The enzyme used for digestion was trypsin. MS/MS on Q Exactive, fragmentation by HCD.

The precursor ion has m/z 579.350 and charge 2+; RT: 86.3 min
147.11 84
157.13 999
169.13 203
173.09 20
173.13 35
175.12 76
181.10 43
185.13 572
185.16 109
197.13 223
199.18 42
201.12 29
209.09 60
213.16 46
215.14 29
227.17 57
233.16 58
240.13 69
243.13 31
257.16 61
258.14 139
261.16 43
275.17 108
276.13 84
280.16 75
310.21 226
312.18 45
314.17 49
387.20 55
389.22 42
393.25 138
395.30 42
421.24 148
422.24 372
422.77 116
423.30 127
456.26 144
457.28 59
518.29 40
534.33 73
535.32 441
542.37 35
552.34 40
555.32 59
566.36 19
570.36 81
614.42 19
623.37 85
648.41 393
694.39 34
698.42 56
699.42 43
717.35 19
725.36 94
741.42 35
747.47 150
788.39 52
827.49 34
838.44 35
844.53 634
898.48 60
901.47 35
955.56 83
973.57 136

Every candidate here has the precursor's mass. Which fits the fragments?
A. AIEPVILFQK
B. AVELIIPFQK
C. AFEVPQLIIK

A

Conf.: 99%
Peaks accounted for:
| m/z | ion |
|---|---|
| 147.11 | y1 |
| 275.17 | y2 |
| 422.24 | y3 |
| 535.32 | y4 |
| 648.41 | y5 |
| 747.47 | y6 |
| 844.53 | y7 |
| 422.77 | y7^2 |
| 973.57 | y8 |
| 185.13 | b2 |
| 314.17 | b3 |
| 257.16 | y2-H2O |
| 258.14 | y2-NH3 |
| 955.56 | y8-H2O |
| 157.13 | a2 |
| 169.13 | internal-PV-CO |
| 185.16 | internal-VI-CO |
| 197.13 | internal-PV |
| 199.18 | internal-IL-CO |
| 213.16 | internal-VI |
| 215.14 | internal-IE-CO |
| 227.17 | internal-IL |
| 233.16 | internal-LF-CO |
| 243.13 | internal-IE |
| 261.16 | internal-LF |
| 276.13 | internal-FQ |
| 310.21 | internal-PVI |
| 389.22 | internal-LFQ |
| 570.36 | internal-PVILF |
| 698.42 | internal-PVILFQ |